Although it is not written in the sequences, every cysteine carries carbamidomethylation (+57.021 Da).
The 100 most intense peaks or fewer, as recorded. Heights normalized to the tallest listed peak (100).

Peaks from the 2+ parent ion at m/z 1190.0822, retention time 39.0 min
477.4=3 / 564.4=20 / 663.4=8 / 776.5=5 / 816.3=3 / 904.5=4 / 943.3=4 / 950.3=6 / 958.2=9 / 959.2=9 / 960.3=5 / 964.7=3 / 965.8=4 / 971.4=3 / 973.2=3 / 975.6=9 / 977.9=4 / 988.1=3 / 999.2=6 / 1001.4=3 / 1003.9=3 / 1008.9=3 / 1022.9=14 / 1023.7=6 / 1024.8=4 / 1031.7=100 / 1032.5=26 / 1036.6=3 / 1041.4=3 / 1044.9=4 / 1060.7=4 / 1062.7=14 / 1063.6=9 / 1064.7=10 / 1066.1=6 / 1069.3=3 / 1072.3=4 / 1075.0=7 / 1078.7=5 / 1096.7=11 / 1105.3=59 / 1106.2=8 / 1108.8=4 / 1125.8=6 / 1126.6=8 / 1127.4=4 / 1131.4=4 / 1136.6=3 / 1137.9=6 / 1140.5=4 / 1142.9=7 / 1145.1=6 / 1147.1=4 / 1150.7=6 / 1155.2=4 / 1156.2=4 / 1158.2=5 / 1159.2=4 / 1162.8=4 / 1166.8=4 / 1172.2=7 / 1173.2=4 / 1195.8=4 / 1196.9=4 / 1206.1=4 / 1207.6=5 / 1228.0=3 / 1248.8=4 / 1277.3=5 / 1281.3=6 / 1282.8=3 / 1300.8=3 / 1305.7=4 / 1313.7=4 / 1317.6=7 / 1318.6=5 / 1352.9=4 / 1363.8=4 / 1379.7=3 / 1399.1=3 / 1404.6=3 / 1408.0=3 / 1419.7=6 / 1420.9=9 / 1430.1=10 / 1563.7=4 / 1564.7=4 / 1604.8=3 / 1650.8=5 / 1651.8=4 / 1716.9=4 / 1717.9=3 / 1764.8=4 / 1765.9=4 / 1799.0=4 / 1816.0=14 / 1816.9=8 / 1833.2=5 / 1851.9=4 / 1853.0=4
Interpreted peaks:
477.4,y4
564.4,y5
663.4,y6
776.5,y7
904.5,y8
975.6,y9
1031.7,y21²⁺
1062.7,y10
1063.6,y10 M+1
1105.3,y22²⁺
1248.8,y11
1305.7,y12
1317.6,b14
1318.6,b14 M+1
1404.6,b15
1419.7,y14
1650.8,y17
1651.8,y17 M+1
1716.9,b18
1717.9,b18 M+1
1764.8,y18
1765.9,y18 M+1
1799.0,b19-NH3
1816.0,b19
1816.9,b19 M+1
1851.9,y19
1853.0,y19 M+1
Candidate: AVFPLSNSGSGGGWSAQLVSSQDK - 0.99
Modifications: none
Formula: C103H159N29O36
Mass error: -0.2 ppm
Measured neutral mass: 2378.150 Da

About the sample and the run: The sample originates from Equus caballus. Protease: trypsin. Spectra from Orbitrap Fusion. MS2 resolution: low (0.5 m/z tolerance).